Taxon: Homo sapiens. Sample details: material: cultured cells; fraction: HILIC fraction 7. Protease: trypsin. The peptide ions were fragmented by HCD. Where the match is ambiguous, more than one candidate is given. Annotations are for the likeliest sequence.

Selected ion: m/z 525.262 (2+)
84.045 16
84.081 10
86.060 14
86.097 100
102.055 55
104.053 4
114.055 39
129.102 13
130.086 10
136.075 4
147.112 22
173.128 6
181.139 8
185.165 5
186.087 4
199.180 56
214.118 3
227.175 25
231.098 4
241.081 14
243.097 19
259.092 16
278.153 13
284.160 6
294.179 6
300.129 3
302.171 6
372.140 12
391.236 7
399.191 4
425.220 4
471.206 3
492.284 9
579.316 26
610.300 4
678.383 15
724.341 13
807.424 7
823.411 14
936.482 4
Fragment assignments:
* 147.112 = y1+ +K
* 278.153 = y2+ +M
* 391.236 = y3+ +L
* 492.284 = y4+ +T
* 579.316 = y5+ +S
* 678.383 = y6+ +V
* 807.424 = y7+ +E
* 114.055 = b1+ +[+42.0106]-A
* 243.097 = b2+ +E
* 372.140 = b3+ +E
* 471.206 = b4+ +V
* 129.102 = y1-H2O+
* 130.086 = y1-NH3+
* 86.060 = a1+
* 231.098 = internal EE-CO
* 241.081 = internal EE-H2O
* 259.092 = internal EE
* 284.160 = internal STL-H2O
* 302.171 = internal STL
* 84.045 = imm(E-H2O)
* 84.081 = imm(K-NH3)
* 86.097 = imm(L/I)
* 102.055 = imm(E)
* 104.053 = imm(M)
Leading candidate: [+42.0106]-AEEVSTLMK
Probability correct: 99%
Backbone bonds with an ion: 8 of 8; Protein match: 7-methylguanosine phosphate-specific 5'-nucleotidase (NT5C3B, Q969T7); Residues: 2-10; Taxon: Homo sapiens